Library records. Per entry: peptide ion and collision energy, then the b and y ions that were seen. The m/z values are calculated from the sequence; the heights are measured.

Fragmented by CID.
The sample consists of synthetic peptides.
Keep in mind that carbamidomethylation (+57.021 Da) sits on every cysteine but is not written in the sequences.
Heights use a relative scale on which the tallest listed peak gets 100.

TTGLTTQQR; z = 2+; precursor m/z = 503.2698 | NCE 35
175.119;18 (y1+)
203.103;27 (b2+)
260.124;11 (b3+)
303.178;19 (y2+)
317.169;3 (y5++)
373.208;32 (b4+)
402.222;21 (y7++)
431.236;20 (y3+)
452.746;10 (y8++)
474.256;14 (b5+)
532.284;40 (y4+)
575.304;3 (b6+)
633.331;100 (y5+)
703.362;7 (b7+)
746.416;11 (y6+)
803.437;98 (y7+)
831.421;5 (b8+)

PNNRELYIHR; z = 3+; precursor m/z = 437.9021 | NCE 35
156.593;3 (y2++)
175.119;38 (y1+)
212.103;6 (b2+)
213.135;8 (y3++)
241.627;5 (b4++)
294.666;16 (y4++)
306.148;17 (b5++)
312.178;33 (y2+)
326.146;7 (b3+)
351.208;18 (y5++)
362.690;23 (b6++)
425.262;100 (y3+)
444.222;8 (b7++)
482.247;14 (b4+)
550.802;43 (y8++)
569.294;36 (b9++)
588.325;33 (y4+)
607.823;64 (y9++)
611.290;11 (b5+)
701.409;7 (y5+)
724.374;14 (b6+)
830.452;1 (y6+)
887.437;6 (b7+)
1000.521;4 (b8+)

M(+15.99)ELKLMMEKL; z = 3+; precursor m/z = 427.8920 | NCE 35
130.602;1 (y2++)
132.102;8 (y1+)
195.123;3 (y3++)
260.197;19 (y2+)
277.085;8 (b2+)
316.178;3 (b5++)
326.164;22 (y5++)
381.698;16 (b6++)
382.706;25 (y6++)
389.239;31 (y3+)
390.169;19 (b3+)
446.753;23 (y7++)
447.218;23 (b7++)
503.295;88 (y8++)
511.740;100 (b8++)
518.264;6 (b4+)
520.280;73 (y4+)
567.817;29 (y9++)
575.787;83 (b9++)
631.348;9 (b5+)
651.320;12 (y5+)
762.389;6 (b6+)
764.404;2 (y6+)
892.499;1 (y7+)
893.429;1 (b7+)
1005.583;1 (y8+)
1022.472;3 (b8+)

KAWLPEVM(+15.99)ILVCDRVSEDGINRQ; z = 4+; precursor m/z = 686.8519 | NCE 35
200.139;1 (b2+)
209.114;1 (y3++)
250.155;1 (b4++)
265.656;1 (y4++)
294.167;2 (y5++)
303.178;3 (y2+)
351.680;3 (y6++)
363.203;1 (b6++)
386.219;3 (b3+)
412.737;2 (b7++)
416.201;3 (y7++)
417.220;25 (y3+)
430.213;2 (y11+++)
459.717;4 (y8++)
483.556;1 (y12+++)
486.255;19 (b8++)
499.303;40 (b4+)
509.252;2 (y9++)
516.579;7 (y13+++)
530.305;7 (y4+)
542.797;25 (b9++)
554.274;11 (y14+++)
576.637;10 (b14+++)
587.302;19 (y10++)
587.326;19 (y5+)
591.969;4 (y15+++)
596.355;3 (b5+)
599.339;28 (b10++)
609.660;9 (b15+++)
638.671;8 (b16+++)
640.980;18 (y16+++)
644.816;15 (y11++)
648.873;23 (b11++)
681.685;1 (b17+++)
702.353;10 (y6+)
717.017;6 (y18+++)
720.027;5 (b18+++)
724.831;63 (y12++)
725.398;63 (b6+)
728.888;7 (b12++)
739.034;15 (b19+++)
749.368;31 (y19+++)
774.365;100 (y13++)
776.729;8 (b20+++)
786.402;6 (b13++)
814.743;3 (b21+++)
824.466;16 (b7+)
830.907;60 (y14++)
831.396;60 (y7+)
849.089;31 (y21+++)
864.452;9 (b14++)
866.777;90 (b22+++)
872.768;11 (y22+++)
887.449;37 (y15++)
913.986;22 (b15++)
918.428;5 (y8+)
957.502;30 (b16++)
960.967;11 (y16++)
971.502;8 (b8+)
1010.501;1 (y17++)
1017.496;1 (y9+)
1022.024;7 (b17++)
1079.537;5 (b18++)
1084.586;7 (b9+)
1108.048;21 (b19++)
1123.549;1 (y19++)
1164.590;1 (b20++)
1173.597;1 (y10+)
1180.091;1 (y20++)
1197.670;2 (b10+)
1221.611;1 (b21++)
1296.738;1 (b11+)
1299.662;1 (b22++)
1308.649;1 (y22++)
1456.769;1 (b12+)